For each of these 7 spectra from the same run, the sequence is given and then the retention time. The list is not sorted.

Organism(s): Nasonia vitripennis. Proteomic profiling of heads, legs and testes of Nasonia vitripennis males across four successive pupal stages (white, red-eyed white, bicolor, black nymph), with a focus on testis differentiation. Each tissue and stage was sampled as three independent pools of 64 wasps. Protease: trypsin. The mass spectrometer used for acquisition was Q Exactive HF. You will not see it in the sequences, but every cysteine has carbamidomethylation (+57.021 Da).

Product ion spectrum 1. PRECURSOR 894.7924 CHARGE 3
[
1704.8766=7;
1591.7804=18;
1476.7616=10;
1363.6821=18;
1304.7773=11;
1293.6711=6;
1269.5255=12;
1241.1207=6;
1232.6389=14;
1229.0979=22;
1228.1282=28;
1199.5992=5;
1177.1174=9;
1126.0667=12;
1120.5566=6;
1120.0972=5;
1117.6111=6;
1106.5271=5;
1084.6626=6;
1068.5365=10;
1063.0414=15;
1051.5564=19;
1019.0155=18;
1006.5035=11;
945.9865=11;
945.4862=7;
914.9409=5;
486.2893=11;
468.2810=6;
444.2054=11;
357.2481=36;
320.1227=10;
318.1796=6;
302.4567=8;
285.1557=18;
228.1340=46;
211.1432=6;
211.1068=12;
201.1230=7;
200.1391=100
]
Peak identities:
357.2481: y3
486.2893: y4
1117.6111: y9
1232.6389: y10
1363.6821: y11
1476.7616: y12
1591.7804: y13
1704.8766: y14
945.4862: y16++
1019.0155: y17++
1068.5365: y18++
1126.0667: y19++
1199.5992: y20++
1228.1282: y21++
228.1340: b2
285.1557: b3
468.2810: y4-H2O
211.1068: b2-NH3
200.1391: a2
211.1432: int. PL
318.1796: int. LGF
320.1227: int. GFD
945.9865: y16++ iso1
Peptide candidates:
1. NLGFDVFNALDLMDNKEFLEPLK [very strong, 99%]
RT: 89.9 min

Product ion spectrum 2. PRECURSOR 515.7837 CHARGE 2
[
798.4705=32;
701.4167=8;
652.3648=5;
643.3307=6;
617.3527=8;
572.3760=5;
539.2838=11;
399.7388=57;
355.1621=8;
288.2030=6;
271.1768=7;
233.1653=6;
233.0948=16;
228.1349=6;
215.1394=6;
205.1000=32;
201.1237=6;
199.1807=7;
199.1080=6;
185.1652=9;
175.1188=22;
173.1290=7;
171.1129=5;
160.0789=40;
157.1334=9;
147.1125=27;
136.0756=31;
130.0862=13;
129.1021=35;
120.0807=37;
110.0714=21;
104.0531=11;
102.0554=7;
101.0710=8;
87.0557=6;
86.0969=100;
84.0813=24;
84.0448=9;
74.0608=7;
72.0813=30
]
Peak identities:
147.1125: y1
572.3760: y5
701.4167: y6
798.4705: y7
399.7388: y7++
233.0948: b2
129.1021: y1-H2O
130.0862: y1-NH3
205.1000: a2
171.1129: int. TP-CO
199.1080: int. TP
355.1621: int. PEQ
539.2838: int. PEQLA
652.3648: int. PEQLAI
74.0608: immonium T
84.0448: immonium E-H2O
84.0813: immonium K-NH3
86.0969: immonium L/I
101.0710: immonium Q
102.0554: immonium E
104.0531: immonium M
Peptide candidates:
1. MTPEQLAIK [very strong, 99%]
RT: 44.3 min

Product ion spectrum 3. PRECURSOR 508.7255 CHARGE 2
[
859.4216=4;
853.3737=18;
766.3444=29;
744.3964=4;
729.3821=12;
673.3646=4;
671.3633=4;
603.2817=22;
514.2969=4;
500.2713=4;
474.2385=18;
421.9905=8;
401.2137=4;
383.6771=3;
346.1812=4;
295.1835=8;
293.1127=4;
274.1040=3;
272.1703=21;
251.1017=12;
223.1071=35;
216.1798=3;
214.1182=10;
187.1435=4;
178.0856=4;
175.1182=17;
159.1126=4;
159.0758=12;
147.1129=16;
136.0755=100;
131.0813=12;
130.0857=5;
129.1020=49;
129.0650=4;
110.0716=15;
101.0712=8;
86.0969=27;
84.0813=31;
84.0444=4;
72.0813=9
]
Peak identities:
175.1182: y1
346.1812: y3
474.2385: y4
603.2817: y5
766.3444: y6
383.6771: y6++
853.3737: y7
251.1017: b2
223.1071: a2
293.1127: int. YE
84.0444: immonium E-H2O
101.0712: immonium Q
136.0755: immonium Y
Peptide candidates:
1. YSYEQNGR [very strong, 99%]
Another precursor seems to contribute: SADAELQQR, charge 2, m/z 509.25; its peaks: b2 159.0758, b3 274.1040, y5 673.3646, y6 744.3964, y7 859.4216
RT: 16.4 min

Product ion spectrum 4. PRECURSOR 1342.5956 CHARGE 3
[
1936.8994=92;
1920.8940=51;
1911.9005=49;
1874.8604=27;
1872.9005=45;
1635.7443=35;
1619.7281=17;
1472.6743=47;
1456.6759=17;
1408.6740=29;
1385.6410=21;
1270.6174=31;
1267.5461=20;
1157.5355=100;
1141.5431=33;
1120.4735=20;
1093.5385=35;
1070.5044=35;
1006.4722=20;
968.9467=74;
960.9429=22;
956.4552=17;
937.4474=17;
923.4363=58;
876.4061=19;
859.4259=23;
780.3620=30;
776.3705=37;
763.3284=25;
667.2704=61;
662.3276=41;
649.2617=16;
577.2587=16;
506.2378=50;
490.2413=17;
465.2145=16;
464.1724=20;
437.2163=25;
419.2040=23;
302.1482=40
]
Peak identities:
419.2040: y3
506.2378: y4
662.3276: y6
776.3705: y7
923.4363: y8
1070.5044: y9
1157.5355: y10
1270.6174: y11
1385.6410: y12
1472.6743: y13
1635.7443: y14
1936.8994: y17
968.9467: y17++
464.1724: b4
577.2587: b5
763.3284: b7
876.4061: b8
1120.4735: b10
1267.5461: b11
1093.5385: y10-CH4SO
1408.6740: y13-CH4SO
302.1482: int. PGF
465.2145: int. PGFY
667.2704: int. PGFYSD
Peptide candidates:
1. FSNDLGEIEDFSWDSM[Oxidation]SLPGFYSDISFFNGVSM[Oxidation]PR [very strong, 99%]
RT: 90.8 min

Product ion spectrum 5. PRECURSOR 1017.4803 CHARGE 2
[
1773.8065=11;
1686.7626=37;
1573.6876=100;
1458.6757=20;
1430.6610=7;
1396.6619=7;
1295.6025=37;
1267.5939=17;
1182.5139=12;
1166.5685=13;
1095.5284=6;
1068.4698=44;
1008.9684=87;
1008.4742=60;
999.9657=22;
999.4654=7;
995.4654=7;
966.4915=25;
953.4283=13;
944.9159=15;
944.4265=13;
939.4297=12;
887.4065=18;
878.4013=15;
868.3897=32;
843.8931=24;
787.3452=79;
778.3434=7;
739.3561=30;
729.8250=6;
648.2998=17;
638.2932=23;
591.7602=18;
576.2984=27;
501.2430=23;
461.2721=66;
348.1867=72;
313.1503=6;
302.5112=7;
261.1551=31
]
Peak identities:
261.1551: y2
348.1867: y3
461.2721: y4
576.2984: y5
966.4915: y9
1095.5284: y10
1166.5685: y11
1396.6619: y13
501.2430: b5
638.2932: b6
739.3561: b7
868.3897: b8
939.4297: b9
1068.4698: b10
1182.5139: b12
591.7602: b12++
1295.6025: b13
648.2998: b13++
1458.6757: b14
729.8250: b14++
1573.6876: b15
787.3452: b15++
1686.7626: b16
843.8931: b16++
1773.8065: b17
887.4065: b17++
944.4265: b18++
778.3434: b15-H2O++
878.4013: b17-H2O++
1267.5939: a13
1430.6610: a14
1008.4742: parent-H2O++
1008.9684: parent-NH3++
Peptide candidates:
1. GTRGEHTEAEGGIYDISNK [very strong, 99%]
RT: 26.2 min

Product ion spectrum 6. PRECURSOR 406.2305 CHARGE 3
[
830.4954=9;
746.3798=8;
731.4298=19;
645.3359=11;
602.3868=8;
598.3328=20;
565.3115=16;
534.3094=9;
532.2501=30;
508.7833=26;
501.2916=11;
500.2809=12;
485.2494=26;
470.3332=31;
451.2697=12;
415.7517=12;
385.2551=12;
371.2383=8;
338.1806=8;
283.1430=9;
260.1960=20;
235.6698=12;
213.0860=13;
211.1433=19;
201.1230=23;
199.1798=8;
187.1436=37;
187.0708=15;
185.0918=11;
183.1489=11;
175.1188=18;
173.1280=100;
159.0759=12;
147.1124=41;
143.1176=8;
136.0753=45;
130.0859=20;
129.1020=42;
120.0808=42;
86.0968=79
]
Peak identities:
147.1124: y1
602.3868: y5
731.4298: y6
830.4954: y7
415.7517: y7++
451.2697: y8++
508.7833: y9++
201.1230: b2
129.1020: y1-H2O
130.0859: y1-NH3
173.1280: a2
159.0759: int. DA-CO
187.0708: int. DA
86.0968: immonium L/I
Peptide candidates:
1. SLDAVEKDLVK [very strong, 98%]
RT: 46.9 min

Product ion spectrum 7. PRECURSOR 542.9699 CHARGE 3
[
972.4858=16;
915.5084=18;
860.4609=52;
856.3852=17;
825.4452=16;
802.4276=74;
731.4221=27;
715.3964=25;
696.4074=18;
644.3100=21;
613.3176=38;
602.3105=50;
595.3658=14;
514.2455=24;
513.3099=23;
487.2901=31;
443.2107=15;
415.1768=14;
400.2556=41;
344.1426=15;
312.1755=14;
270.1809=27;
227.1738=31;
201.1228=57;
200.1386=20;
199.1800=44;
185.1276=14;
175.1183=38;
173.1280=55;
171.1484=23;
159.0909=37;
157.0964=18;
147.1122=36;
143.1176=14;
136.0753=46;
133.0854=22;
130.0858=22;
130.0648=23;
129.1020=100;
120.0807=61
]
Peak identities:
147.1122: y1
400.2556: y4
487.2901: y5
602.3105: y6
715.3964: y7
802.4276: y8
915.5084: y9
443.2107: b4
613.3176: b6
129.1020: y1-H2O
130.0858: y1-NH3
171.1484: a2
270.1809: int. VAV
344.1426: int. VED
Peptide candidates:
1. VVEDVAVISIDSPGVK [very strong, 99%]
RT: 67.5 min